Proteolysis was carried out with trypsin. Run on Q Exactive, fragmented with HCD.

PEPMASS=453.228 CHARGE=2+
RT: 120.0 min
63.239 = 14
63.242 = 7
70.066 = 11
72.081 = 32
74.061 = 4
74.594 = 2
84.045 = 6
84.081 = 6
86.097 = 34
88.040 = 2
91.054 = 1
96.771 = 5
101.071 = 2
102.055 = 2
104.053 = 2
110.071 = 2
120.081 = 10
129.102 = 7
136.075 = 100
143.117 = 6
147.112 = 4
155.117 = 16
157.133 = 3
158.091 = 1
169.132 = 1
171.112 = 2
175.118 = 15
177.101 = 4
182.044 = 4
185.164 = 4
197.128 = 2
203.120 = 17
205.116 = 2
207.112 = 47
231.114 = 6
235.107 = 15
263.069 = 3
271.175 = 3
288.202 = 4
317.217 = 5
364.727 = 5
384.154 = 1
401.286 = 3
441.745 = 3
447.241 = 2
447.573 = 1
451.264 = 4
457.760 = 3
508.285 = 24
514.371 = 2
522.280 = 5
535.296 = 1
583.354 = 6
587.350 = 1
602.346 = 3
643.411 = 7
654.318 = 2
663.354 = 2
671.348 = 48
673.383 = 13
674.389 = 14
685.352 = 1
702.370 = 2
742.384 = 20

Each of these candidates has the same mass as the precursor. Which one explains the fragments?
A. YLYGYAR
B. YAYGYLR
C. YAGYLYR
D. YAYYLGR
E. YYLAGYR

Candidate B.

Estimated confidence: 0.99
Annotation: imm(L/I) (86.097), imm(Y) (136.075), y1-NH3 (158.091), y1 (175.118), a2 (207.112), b2 (235.107), y2-NH3 (271.175), y2 (288.202), int(YGY) (384.154), y3 (451.264), y4 (508.285), y5-NH3 (654.318), y5 (671.348), y6 (742.384)